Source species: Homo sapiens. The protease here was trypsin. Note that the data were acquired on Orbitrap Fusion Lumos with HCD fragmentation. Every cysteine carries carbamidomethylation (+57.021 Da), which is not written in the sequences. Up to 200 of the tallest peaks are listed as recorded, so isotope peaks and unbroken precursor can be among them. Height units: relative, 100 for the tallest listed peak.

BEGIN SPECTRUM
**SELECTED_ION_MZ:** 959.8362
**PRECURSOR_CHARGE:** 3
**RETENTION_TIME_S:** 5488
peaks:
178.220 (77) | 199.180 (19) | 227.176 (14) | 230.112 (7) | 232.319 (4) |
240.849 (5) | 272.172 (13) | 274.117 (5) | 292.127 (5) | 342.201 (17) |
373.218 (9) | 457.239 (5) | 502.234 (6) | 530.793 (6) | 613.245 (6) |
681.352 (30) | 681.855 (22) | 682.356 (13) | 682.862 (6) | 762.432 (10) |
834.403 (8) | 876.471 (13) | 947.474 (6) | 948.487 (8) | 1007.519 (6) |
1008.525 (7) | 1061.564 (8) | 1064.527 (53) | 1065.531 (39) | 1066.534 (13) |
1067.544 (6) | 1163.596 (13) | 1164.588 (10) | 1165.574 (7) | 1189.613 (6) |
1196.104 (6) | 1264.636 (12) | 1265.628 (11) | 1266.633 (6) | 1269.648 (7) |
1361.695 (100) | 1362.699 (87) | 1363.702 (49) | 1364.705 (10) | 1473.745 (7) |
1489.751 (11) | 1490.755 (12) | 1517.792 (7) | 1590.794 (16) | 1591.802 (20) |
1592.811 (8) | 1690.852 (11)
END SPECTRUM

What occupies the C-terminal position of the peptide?
Arginine, written R.

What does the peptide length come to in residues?
Length: 25 residues.

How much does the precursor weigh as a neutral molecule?
Take the m/z, subtract 1.00728, multiply what remains by 3, and you get 2876.487 Da.

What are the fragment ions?
199.180 [a2], 227.176 [b2], 230.112 [int. TQ], 272.172 [y2], 274.117 [int. FGS-H2O], 292.127 [int. FGS], 342.201 [b3], 373.218 [y3], 457.239 [int. QVTQ], 681.352 [y11²⁺], 681.855 [y11²⁺ 13C], 682.356 [y11²⁺ 13C2], 682.862 [y11²⁺ 13C3], 762.432 [y5], 876.471 [y6], 947.474 [b9], 1007.519 [y7], 1008.525 [y7 13C], 1064.527 [y8], 1065.531 [y8 13C], 1066.534 [y8 13C2], 1067.544 [y8 13C3], 1163.596 [y9], 1264.636 [y10], 1265.628 [y10 13C], 1266.633 [y10 13C2], 1361.695 [y11], 1362.699 [y11 13C], 1363.702 [y11 13C2], 1364.705 [y11 13C3], 1489.751 [y12], 1490.755 [y12 13C], 1590.794 [y13], 1591.802 [y13 13C], 1592.811 [y13 13C2]

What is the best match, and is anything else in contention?
LLDFGSLSNLQVTQPTVGMNFK(+114.04)TPR, very high, 99%

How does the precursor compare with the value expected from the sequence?
The expected m/z is 959.8358, making the error +0.5 ppm.